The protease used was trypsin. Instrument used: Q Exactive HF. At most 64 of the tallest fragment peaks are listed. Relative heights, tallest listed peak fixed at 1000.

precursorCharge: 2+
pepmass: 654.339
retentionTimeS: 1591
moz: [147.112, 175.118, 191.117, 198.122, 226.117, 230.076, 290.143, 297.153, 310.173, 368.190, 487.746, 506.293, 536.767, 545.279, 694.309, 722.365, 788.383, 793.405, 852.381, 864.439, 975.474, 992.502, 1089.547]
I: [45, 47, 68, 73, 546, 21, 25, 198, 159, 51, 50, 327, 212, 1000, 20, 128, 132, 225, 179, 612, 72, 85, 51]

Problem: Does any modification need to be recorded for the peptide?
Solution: No, none.

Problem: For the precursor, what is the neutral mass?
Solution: 1306.663 Da, calculated as (m/z − 1.00728) × 2.

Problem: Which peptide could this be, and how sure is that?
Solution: FAPQAASEPVYK [almost certain]

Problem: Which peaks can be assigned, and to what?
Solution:
y1+ 147.112
a2+ 191.117
internal PQ-CO 198.122
internal PQ 226.117
internal APQ 297.153
y2+ 310.173
internal APQA 368.190
y9-H2O++ 487.746
y4+ 506.293
y10-NH3++ 536.767
y10++ 545.279
y6+ 722.365
y7+ 793.405
y8+ 864.439
y9-NH3+ 975.474
y9+ 992.502
y10+ 1089.547

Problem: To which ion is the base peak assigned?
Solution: m/z 545.279 = y10++; the last 10 residues (PQAASEPVYK), charge 2+.

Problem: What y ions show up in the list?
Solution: y1, y2, y4, y6, y7, y8, y9 and y10.

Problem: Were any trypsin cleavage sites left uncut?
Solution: Missed sites: 0.

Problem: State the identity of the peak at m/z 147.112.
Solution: Assignment for m/z 147.112: y1+, i.e. the last residue (K), charge 1+.